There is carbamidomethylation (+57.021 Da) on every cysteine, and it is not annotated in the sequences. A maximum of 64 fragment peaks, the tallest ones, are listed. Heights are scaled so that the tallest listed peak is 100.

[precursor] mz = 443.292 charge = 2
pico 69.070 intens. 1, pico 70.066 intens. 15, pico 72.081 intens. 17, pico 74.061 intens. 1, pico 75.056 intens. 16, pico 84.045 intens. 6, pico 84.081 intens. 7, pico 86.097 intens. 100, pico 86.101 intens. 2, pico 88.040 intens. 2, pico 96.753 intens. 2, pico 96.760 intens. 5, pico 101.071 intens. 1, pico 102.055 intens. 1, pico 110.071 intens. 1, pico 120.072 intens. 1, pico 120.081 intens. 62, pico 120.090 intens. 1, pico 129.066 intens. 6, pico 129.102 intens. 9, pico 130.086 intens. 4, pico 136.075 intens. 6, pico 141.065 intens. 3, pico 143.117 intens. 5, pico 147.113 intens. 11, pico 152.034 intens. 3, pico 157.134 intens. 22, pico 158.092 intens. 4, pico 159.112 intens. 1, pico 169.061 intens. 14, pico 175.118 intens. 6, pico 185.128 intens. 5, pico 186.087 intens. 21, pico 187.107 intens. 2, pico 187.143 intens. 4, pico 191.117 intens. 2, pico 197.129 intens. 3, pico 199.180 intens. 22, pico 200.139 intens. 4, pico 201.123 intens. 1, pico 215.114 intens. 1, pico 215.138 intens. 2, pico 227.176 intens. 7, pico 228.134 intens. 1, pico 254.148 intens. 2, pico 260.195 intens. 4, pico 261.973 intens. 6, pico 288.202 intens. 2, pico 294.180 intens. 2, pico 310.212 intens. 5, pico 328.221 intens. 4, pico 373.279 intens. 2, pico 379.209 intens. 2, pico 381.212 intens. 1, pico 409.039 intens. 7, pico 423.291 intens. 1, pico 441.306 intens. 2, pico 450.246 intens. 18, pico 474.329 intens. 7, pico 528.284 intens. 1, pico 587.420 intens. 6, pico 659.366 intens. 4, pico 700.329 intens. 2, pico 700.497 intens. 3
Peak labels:
147.113 y1
260.195 y2
373.279 y3
474.329 y4
587.420 y5
700.497 y6
186.087 b2
129.102 y1-H2O
130.086 y1-NH3
169.061 b2-NH3
158.092 a2
310.212 int. IIT-H2O
328.221 int. IIT
441.306 int. IITL
74.061 imm. T
84.045 imm. Q-NH3
84.081 imm. K-NH3
86.097 imm. L/I
101.071 imm. Q
Leading candidate: GQIITLLK 0.99
Modified residues: none | Molecular formula: C41H76N10O11 | Monoisotopic mass: 884.5695 Da | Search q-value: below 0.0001 | Stretches of unproven order: G1-Q2

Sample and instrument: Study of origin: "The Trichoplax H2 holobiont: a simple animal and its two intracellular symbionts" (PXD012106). Organism: Trichoplax sp. H2. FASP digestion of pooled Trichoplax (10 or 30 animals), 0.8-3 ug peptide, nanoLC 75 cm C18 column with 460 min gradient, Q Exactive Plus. Sample details: material: whole animals. Proteins were subjected to digestion with trypsin. Dissociation method: HCD.